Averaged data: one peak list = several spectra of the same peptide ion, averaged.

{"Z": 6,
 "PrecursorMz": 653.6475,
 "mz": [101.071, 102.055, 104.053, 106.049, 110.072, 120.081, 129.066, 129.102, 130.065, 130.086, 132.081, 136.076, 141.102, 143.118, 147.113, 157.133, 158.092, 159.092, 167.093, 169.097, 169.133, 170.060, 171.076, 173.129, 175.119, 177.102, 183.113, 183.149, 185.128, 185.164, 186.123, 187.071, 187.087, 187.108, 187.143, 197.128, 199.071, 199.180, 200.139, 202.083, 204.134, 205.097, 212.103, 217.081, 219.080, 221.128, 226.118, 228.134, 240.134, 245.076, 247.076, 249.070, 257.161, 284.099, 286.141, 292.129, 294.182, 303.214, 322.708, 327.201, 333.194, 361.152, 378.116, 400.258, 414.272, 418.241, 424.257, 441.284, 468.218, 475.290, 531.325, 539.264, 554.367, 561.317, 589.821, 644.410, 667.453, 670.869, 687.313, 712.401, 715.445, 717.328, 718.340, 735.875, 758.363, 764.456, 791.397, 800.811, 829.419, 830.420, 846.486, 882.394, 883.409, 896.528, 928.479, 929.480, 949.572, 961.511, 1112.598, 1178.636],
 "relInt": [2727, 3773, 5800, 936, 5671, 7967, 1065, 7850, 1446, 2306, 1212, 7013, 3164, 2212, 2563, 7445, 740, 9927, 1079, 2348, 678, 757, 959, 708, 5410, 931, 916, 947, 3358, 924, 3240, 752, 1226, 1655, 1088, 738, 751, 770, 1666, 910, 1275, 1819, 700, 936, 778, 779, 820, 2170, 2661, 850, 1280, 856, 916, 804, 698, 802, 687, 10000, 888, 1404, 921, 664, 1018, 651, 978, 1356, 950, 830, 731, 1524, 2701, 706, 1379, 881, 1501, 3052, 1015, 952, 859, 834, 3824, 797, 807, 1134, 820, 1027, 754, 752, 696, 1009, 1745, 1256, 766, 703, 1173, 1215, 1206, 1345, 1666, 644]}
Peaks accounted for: 204.13 = y2 +KG; 764.46 = y7; 949.57 = y9 +KG; 475.29 = y9 2+; 561.32 = y11 2+ +GN[Deamidated]; 1178.64 = y12 +G; 589.82 = y12 2+; 735.88 = y14 2+ +YE; 205.10 = b2 +FG; 292.13 = b3 +S; 687.31 = b14 2+; 186.12 = y2-H2O; 187.11 = y2-NH3; 791.40 = y15-NH3 2+; 187.09 = b2-H2O; 361.15 = b4-H2O; 177.10 = a2; 101.07 = imm. Q; 102.06 = imm. E; 110.07 = imm. H; 120.08 = imm. F; 136.08 = imm. Y; 159.09 = imm. W
Possible sequences:
1. FGSSISGSHVAIDDIEGAWNSSTQYEGGN[Deamidated]KGHRPAVKG (90%)
Modifications: deamidation on N29
Elemental formula: C168H254N50O59
Matched intensity: 32%
Cleavages seen: 9 of 37
Protein match: Glutamine synthetase (glnA, P0A9C5)
Protein's organism: Escherichia coli
Stretches of unproven order: F1-G2, S4-D14, I15-Q24, Y25-E26, G28-N29, K30-G31, H32-V36, K37-G38

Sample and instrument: The specimen is from Escherichia coli. Method used for fragmentation: HCD.